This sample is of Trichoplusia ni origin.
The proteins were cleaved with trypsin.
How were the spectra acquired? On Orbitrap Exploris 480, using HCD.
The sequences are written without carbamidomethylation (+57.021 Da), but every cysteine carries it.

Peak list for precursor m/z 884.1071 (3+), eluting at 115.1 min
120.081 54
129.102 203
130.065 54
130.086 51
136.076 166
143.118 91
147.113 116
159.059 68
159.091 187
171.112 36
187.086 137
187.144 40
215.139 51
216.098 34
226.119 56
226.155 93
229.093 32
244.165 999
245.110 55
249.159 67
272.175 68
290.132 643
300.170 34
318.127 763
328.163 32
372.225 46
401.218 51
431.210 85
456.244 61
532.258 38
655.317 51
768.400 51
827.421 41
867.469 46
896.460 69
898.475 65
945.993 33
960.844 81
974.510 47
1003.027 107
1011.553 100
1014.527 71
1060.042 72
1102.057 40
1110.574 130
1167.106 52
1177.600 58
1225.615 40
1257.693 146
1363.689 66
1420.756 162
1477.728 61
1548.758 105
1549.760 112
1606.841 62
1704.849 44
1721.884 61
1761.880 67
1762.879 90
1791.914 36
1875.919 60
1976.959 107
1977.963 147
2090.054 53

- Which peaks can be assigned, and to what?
  147.113  y1+
244.165  y2+
456.244  y4+
898.475  y8+
1011.553  y9+
1257.693  y11+
1420.756  y12+
1606.841  y13+
1791.914  y15+
896.460  y15++
945.993  y16++
974.510  y17++
1003.027  y18++
1060.042  y19++
1167.106  y21++
318.127  b2+
431.210  b3+
532.258  b4+
129.102  y1-H2O+
130.086  y1-NH3+
226.155  y2-H2O+
1102.057  y20-NH3++
290.132  a2+
143.118  internal VA-CO
171.112  internal VA
187.144  internal IT-CO
215.139  internal IT
216.098  internal TN
229.093  internal NGG
272.175  internal WI-CO
300.170  internal WI
328.163  internal NGGV
401.218  internal WIT
120.081  imm F
136.076  imm Y
159.091  imm W

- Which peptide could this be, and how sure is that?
  MWITNGGVANWYFVLARTNPDPK
Est. probability: 90%

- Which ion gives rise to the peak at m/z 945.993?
  The ion y16++ accounts for m/z 945.993: the last 16 residues (VANWYFVLARTNPDPK), charge 2+.

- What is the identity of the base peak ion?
  The signal at m/z 244.165 is annotated y2+: the last 2 residues (PK), charge 1+.

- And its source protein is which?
  Medium-chain specific acyl-CoA dehydrogenase, mitochondrial (LOC113507884, A0A7E5X1R8), residues 190 to 212.

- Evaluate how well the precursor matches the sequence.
  The error is -6.3 ppm, given a calculated m/z of 884.1127.